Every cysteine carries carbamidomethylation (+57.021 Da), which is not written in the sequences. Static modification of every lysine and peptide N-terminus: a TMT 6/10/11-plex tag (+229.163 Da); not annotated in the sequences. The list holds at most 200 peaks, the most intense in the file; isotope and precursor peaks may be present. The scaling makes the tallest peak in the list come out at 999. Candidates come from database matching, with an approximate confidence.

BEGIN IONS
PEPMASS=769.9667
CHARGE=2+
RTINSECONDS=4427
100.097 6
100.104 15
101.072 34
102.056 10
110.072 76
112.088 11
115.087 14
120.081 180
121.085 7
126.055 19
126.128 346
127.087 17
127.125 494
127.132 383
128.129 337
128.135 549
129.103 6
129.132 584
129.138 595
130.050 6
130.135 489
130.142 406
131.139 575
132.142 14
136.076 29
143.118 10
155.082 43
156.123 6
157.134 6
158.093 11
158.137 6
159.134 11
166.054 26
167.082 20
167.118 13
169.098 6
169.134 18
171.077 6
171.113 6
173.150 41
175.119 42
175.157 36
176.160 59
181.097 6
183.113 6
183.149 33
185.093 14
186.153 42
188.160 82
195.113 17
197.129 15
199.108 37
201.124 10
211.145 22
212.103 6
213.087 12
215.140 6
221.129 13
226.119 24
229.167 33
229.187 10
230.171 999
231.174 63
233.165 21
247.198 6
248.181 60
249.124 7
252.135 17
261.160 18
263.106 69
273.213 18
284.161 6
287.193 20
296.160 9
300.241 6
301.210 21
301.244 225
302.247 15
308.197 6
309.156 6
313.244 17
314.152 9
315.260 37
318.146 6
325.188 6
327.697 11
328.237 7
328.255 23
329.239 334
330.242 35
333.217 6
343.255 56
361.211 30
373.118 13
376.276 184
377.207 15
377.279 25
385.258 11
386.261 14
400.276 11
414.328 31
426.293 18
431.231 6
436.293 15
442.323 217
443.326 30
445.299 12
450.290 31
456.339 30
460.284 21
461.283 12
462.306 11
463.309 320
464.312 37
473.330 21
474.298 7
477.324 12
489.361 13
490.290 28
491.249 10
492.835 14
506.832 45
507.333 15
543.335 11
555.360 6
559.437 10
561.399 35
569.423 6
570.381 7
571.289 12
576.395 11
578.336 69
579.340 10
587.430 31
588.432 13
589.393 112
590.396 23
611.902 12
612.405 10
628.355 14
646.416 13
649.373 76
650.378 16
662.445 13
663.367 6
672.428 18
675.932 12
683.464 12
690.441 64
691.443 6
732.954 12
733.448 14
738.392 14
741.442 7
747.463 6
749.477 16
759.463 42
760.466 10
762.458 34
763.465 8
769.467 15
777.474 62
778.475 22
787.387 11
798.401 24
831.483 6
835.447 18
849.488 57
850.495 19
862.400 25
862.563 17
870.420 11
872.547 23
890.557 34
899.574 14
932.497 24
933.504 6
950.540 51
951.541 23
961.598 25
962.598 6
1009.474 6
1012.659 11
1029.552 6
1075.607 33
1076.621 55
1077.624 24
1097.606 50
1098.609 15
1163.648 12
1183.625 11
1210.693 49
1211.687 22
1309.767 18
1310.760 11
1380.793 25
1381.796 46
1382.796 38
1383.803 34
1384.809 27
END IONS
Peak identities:
y(1)	376.276
y(2)	463.309
y(3)	578.336
y(4)	649.373
y(5)	762.458
y(6)	849.488
y(7)	950.540
y(8)	1097.606
y(9)	1210.693
b(1)	329.239
b(2)	442.323
b(3)	589.393
b(4)	690.441
b(5)	777.474
b(6)	890.557
b(7)	961.598
b(8)	1076.621
b(9)	1163.648
y(2)-18	445.299
y(6)-18	831.483
b(4)-18	672.428
b(5)-18	759.463
b(6)-18	872.547
a(1)	301.244
a(2)	414.328
a(3)	561.399
a(4)	662.445
a(5)	749.477
a(6)	862.563
int SL-18	183.113
int SL	201.124
int FT-28	221.129
int LF-28	233.165
int FT	249.124
int LF	261.160
F immonium	120.081
cleaved tag	230.171
tag reporter	126.128
tag reporter	127.125
tag reporter	127.132
tag reporter	128.129
tag reporter	128.135
tag reporter	129.132
tag reporter	129.138
tag reporter	130.135
tag reporter	130.142
tag reporter	131.139
F immonium iso1	121.085
tag reporter iso1	132.142
cleaved tag iso1	231.174
a(1) iso1	302.247
b(1) iso1	330.242
y(1) iso1	377.279
b(2) iso1	443.326
y(2) iso1	464.312
y(3) iso1	579.340
b(3) iso1	590.396
y(4) iso1	650.378
b(4) iso1	691.443
b(5)-18 iso1	760.466
y(5) iso1	763.465
b(5) iso1	778.475
y(6) iso1	850.495
y(7) iso1	951.541
b(7) iso1	962.598
b(8) iso1	1077.624
y(8) iso1	1098.609
y(9) iso1	1211.687
First choice: VLFTSLADSK - 99%
Calculated mass: 1537.9121 Da
Explained intensity: 78%
Bonds covered: 9 of 9
Source protein: Nesprin-1 (Syne1, Q6ZWR6)
Location: 6498-6507
Organism: Mus musculus

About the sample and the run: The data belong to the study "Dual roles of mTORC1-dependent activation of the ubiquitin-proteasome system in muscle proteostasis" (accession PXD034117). Organism of origin: Mus musculus. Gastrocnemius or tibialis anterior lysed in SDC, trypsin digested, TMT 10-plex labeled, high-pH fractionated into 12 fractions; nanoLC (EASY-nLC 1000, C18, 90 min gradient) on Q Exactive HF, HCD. Sample conditions: material: skeletal muscle. The digestion used trypsin. The measurements were made on Q Exactive HF.